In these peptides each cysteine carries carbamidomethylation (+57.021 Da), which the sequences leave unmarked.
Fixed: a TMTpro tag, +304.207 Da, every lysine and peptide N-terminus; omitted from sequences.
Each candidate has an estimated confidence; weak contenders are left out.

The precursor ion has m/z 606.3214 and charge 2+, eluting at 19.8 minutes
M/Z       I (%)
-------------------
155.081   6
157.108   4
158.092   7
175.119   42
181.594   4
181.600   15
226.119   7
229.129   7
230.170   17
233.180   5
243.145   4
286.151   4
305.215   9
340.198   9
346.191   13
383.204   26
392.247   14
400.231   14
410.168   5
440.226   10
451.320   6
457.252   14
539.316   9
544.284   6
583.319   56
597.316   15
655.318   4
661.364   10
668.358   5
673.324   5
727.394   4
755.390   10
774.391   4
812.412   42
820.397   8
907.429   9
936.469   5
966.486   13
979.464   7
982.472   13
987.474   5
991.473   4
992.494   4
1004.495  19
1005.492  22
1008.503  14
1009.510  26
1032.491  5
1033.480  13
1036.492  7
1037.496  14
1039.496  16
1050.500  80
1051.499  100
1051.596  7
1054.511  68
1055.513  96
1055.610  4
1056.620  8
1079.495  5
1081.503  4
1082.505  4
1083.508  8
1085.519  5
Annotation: 175.12 (y1+ +R), 400.23 (y4+ +PGA), 457.25 (y5+ +G), 229.13 (y5++), 544.28 (y6+ +S), 673.32 (y7+ +T[+27.9949]), 820.40 (y8+ +F), 392.25 (b1+ +S), 539.32 (b2+ +F), 668.36 (b3+ +T[+27.9949]), 755.39 (b4+ +S), 812.41 (b5+ +G), 966.49 (b7+ +PG), 157.11 (y1-H2O+), 158.09 (y1-NH3+), 286.15 (y3-NH3+), 383.20 (y4-NH3+), 440.23 (y5-NH3+), 655.32 (y7-H2O+), 727.39 (a4+), 597.32 (prec-H2O++), 226.12 (int PGA), 305.22 (whole tag)
Sequences that fit:
1. SFT[+27.9949]SGPGAR (90%)
Modified residues: formylation on T3
Precursor mass error: +1.3 ppm
Intensity explained: 28%
Source protein: Keratin, type II cytoskeletal 8 (Krt8, P11679)
Position in protein: 24-32
Species: Mus musculus
Neutral mass: 1210.628 Da
Residues the ladder does not order: P6-G7

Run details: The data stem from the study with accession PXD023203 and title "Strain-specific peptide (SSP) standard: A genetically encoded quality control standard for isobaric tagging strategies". Species of origin: Mus musculus. Conditions of this sample: material: liver; mixed channels: liver from 8 mouse strains (129S1/SvImJ, A/J, C57BL/6J, CAST/EiJ, NOD/ShiLtJ, NZO/HlLtJ, PWK/PhJ, WSB/EiJ). The peptides come from proteins digested with trypsin. Recorded with HCD fragmentation (instrument: Orbitrap Eclipse).